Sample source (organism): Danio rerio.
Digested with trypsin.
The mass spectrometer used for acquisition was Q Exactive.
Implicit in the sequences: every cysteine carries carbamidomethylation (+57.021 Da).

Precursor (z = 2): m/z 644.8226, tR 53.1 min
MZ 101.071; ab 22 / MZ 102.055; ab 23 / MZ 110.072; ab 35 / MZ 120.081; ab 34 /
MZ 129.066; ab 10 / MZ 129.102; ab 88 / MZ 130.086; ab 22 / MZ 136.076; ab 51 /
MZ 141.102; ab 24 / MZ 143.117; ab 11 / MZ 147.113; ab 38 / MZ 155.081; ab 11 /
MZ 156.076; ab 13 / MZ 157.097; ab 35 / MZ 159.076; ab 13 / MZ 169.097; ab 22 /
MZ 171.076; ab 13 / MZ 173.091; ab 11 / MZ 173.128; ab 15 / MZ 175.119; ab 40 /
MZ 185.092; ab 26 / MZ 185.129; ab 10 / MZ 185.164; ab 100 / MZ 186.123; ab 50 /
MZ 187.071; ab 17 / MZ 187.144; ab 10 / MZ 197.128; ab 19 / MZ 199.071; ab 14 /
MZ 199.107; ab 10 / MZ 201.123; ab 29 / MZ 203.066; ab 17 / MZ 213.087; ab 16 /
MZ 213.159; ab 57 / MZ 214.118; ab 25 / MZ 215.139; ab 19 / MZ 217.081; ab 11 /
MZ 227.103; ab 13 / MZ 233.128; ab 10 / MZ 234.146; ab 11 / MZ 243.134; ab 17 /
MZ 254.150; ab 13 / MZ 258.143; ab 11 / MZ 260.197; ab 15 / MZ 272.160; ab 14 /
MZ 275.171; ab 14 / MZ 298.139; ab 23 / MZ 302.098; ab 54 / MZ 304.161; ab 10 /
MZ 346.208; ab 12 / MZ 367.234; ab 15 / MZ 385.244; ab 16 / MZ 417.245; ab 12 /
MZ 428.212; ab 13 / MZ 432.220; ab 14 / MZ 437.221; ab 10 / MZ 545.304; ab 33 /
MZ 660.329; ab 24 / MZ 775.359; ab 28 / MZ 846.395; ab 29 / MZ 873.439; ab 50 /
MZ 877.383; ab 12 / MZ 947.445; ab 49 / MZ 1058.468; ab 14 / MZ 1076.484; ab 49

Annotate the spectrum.
m/z 175.12: y1
m/z 304.16: y2
m/z 432.22: y3
m/z 545.30: y4
m/z 660.33: y5
m/z 775.36: y6
m/z 846.40: y7
m/z 947.45: y8
m/z 1076.48: y9
m/z 213.16: b2
m/z 1058.47: y9-H2O
m/z 185.16: a2
m/z 302.10: ADD internal
m/z 101.07: immonium Q
m/z 102.06: immonium E

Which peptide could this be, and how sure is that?
VLETADDIQER
Conf.: firm

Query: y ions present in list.
y1, y2, y3, y4, y5, y6, y7, y8 and y9.

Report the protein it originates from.
Spectrin alpha chain, non-erythrocytic 1 (sptan1, A0A8M9PQF2), residues 8 to 18.

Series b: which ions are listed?
b2.

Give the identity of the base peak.
m/z 185.164 is identified as a2, representing the first 2 residues (VL), charge 1+, minus CO.